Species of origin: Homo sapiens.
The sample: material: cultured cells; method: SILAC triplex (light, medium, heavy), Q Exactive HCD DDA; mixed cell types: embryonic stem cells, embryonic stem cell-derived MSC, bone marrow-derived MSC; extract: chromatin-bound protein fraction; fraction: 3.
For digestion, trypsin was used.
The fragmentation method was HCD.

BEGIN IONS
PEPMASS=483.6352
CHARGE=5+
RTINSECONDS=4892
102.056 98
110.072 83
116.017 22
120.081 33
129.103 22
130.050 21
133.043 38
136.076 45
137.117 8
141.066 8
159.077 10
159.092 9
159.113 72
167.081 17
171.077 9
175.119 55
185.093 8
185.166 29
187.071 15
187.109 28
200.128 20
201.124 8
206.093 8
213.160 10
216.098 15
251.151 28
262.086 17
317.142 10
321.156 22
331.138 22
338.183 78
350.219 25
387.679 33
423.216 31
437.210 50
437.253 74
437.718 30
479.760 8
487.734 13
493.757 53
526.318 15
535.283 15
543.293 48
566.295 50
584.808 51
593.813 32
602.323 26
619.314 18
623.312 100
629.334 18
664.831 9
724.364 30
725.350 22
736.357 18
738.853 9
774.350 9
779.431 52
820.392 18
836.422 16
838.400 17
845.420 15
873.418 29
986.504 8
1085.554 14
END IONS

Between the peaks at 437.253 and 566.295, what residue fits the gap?
Gap: 129.042 | Match: glutamate (E) | Residue mass: 129.043

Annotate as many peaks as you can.
y1 (175.119); y2 (338.183); y3 (437.253); y4 (566.295); y5 (623.312); y6 (724.364); y7 (838.400); b2 (213.160); b3 (350.219); b7 (736.357); b8 (873.418); b8++ (437.210); b9 (986.504); b9++ (493.757); b10++ (543.293); b11++ (593.813); y2-NH3 (321.156); y7-H2O (820.392); b11-H2O++ (584.808); b12-H2O++ (664.831); a2 (185.166); int. TG-H2O (141.066); int. TG (159.077); int. EG (187.071); int. VT (201.124); int. TN (216.098); int. LH (251.151); int. TC[+57.0215] (262.086); immonium E (102.056); immonium H (110.072); immonium C(cam) (133.043); immonium Y (136.076)

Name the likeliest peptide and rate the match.
VLHEAEGHIVTC[+57.0215]ETNTGEVYR
Match confidence: 99%
Lower-ranked matches: n/a

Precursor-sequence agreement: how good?
The m/z should be 483.6339 in theory, so the error is +2.6 ppm.

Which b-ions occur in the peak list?
b2, b3, b7, b8, b9, b10 and b11.

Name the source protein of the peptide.
Small nuclear ribonucleoprotein Sm D3 (SNRPD3, P62318), residues 9 to 29.